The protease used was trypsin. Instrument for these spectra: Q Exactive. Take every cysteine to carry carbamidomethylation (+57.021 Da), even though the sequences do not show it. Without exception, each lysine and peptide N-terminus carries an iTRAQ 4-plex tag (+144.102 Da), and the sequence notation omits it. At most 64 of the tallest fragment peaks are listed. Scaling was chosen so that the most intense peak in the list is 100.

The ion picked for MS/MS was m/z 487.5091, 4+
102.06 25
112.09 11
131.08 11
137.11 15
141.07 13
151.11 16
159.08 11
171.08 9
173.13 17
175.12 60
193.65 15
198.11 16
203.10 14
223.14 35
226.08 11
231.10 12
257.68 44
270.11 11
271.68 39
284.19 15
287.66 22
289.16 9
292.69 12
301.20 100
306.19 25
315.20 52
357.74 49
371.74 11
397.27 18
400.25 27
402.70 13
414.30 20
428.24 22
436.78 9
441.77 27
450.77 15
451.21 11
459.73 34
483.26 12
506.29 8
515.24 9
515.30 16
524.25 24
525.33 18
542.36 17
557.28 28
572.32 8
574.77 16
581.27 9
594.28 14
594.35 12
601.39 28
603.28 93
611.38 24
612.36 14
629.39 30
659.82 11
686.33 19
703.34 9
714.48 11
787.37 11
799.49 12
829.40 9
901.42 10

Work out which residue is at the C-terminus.
It is arginine (R).

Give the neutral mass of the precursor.
Take the m/z, subtract 1.00728, multiply what remains by 4, and you get 1946.007 Da.

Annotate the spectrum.
immonium E = 102.06 | immonium R-17 = 112.09 | int GT-28 = 131.08 | int GT-18 = 141.07 | b1^2 = 151.11 | int GT = 159.08 | y1 = 175.12 | int TE-28 = 203.10 | y3^2 = 223.14 | int TE = 231.10 | b3^2 = 271.68 | y4^2 = 287.66 | b4-18^2 = 306.19 | b4^2 = 315.20 | b5^2 = 371.74 | b2-17 = 397.27 | b6^2 = 400.25 | y6^2 = 402.70 | b2 = 414.30 | y3-17 = 428.24 | b7-18^2 = 441.77 | b7^2 = 450.77 | y7-17^2 = 451.21 | y7^2 = 459.73 | precursor-17^4 = 483.26 | b8-18^2 = 506.29 | y8-18^2 = 515.24 | b8^2 = 515.30 | y8^2 = 524.25 | b3-17 = 525.33 | b3 = 542.36 | y4-17 = 557.28 | b9^2 = 572.32 | y9^2 = 574.77 | y10-18^2 = 594.28 | a4 = 601.39 | y10^2 = 603.28 | b4-18 = 611.38 | b4-17 = 612.36 | b4 = 629.39 | y11^2 = 659.82 | y5-17 = 686.33 | y6-17 = 787.37 | b6 = 799.49 | y7-17 = 901.42

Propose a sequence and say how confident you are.
RLQSIGTENTEENRR
Estimated confidence: 99%